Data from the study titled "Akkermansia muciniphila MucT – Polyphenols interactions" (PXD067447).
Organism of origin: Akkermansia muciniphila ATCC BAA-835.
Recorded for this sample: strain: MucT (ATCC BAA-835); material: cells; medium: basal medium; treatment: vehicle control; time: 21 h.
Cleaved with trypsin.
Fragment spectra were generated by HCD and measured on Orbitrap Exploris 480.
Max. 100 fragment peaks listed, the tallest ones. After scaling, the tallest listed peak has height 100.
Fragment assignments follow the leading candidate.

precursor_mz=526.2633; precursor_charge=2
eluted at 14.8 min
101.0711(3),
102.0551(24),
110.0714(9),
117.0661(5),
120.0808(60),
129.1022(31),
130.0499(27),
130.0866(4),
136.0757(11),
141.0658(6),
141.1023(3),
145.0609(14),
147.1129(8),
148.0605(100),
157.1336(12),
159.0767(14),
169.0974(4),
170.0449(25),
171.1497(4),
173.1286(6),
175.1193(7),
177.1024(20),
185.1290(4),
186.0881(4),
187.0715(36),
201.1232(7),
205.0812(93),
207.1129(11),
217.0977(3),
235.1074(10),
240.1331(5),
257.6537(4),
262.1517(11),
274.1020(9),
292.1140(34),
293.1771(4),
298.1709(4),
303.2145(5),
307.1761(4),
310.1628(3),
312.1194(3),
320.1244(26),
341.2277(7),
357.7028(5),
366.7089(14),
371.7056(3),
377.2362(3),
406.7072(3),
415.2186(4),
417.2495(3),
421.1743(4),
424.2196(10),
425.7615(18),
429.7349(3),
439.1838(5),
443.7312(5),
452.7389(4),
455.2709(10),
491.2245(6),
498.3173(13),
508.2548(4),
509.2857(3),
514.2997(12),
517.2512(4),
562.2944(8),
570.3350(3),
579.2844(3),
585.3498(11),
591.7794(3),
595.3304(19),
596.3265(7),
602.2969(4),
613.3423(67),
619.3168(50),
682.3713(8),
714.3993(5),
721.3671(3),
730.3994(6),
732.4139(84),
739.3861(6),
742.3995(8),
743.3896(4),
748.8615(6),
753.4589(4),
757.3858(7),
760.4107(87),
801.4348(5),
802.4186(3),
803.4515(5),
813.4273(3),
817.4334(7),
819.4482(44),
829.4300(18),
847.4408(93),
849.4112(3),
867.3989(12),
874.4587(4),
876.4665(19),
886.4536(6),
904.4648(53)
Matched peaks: 148.0605 y1; 205.0812 y2; 292.1140 y3; 439.1838 y4; 867.3989 y8; 185.1290 b2; 341.2277 b3; 455.2709 b4; 613.3423 b6; 307.1761 b6 2+; 760.4107 b7; 847.4408 b8; 424.2196 b8 2+; 904.4648 b9; 452.7389 b9 2+; 130.0499 y1-H2O; 187.0715 y2-H2O; 274.1020 y3-H2O; 421.1743 y4-H2O; 509.2857 b5-NH3; 595.3304 b6-H2O; 298.1709 b6-H2O 2+; 742.3995 b7-H2O; 743.3896 b7-NH3; 371.7056 b7-H2O 2+; 829.4300 b8-H2O; 415.2186 b8-H2O 2+; 886.4536 b9-H2O; 443.7312 b9-H2O 2+; 157.1336 a2; 585.3498 a6; 732.4139 a7; 819.4482 a8; 876.4665 a9; 517.2512 prec-H2O 2+; 117.0661 internal SG-CO; 141.0658 internal AS-H2O; 145.0609 internal SG; 159.0767 internal AS; 186.0881 internal NA; 207.1129 internal SF-CO; 217.0977 internal SF-H2O; 235.1074 internal SF; 102.0551 imm E; 120.0808 imm F
Interpretation: ALRNASFSGE (0.99)
Modified residues: none
Molecular formula: C44H70N14O16
Calculated mass: 1050.5094 Da
Matched intensity: 71%
Cleavages seen: 7 of 9
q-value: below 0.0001
Protein match: Uncharacterized protein (Amuc_0715, B2UQ17)
Location: 204-213
Protein's organism: Akkermansia muciniphila
Order taken from the database: A1-L2, A5-S6